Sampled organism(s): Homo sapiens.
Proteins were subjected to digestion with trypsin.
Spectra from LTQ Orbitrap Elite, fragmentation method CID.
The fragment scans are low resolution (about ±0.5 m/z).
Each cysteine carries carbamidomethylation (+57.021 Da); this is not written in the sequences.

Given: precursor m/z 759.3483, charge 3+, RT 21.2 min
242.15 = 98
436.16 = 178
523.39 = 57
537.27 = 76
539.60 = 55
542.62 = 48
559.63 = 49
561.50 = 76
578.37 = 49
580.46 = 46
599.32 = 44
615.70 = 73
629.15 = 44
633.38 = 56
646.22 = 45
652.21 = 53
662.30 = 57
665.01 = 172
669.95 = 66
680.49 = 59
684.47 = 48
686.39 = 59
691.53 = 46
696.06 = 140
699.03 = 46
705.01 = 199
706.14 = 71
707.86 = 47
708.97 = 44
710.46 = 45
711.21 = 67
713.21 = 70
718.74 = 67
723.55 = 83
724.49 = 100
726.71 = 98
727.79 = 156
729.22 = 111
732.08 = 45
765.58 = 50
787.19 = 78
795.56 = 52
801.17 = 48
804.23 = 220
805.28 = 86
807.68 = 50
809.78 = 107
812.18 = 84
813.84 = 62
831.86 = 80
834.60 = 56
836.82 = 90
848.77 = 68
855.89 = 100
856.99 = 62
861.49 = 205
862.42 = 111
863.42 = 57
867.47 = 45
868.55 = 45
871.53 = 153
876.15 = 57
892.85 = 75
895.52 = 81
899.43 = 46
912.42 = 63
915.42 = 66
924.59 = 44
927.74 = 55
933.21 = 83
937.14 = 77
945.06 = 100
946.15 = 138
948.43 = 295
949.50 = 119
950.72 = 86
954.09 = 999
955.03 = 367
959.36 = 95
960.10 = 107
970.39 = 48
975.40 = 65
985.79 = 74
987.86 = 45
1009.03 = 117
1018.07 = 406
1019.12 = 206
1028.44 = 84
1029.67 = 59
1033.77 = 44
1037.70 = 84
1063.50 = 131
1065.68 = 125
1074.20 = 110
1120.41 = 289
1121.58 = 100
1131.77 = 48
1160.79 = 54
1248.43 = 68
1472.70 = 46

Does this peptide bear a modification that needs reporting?
No, none.

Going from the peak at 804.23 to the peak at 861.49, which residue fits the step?
A residue mass of 57.02, that of glycine (G), matches the observed gap of 57.26.

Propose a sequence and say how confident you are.
LQKPGQDTCQGDSGGPLTCEK
Certainty: 0.99
Could also be: n/a

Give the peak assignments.
242.15 → b2
436.16 → y3
537.27 → y4
652.21 → b6
665.01 → b12++
705.01 → y13++
727.79 → b14-H2O++
804.23 → y7
805.28 → y7 13C
813.84 → b16++
861.49 → y8
862.42 → y8 13C
945.06 → y18-H2O++
948.43 → y9
949.50 → y9 13C
954.09 → y18++
1009.03 → y19-H2O++
1018.07 → y19++
1028.44 → b9
1063.50 → y10
1065.68 → b20++
1120.41 → y11
1121.58 → y11 13C
1248.43 → y12
1472.70 → b14

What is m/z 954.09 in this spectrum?
The m/z 954.09 peak is y18++, meaning the last 18 residues (PGQDTCQGDSGGPLTCEK), charge 2+.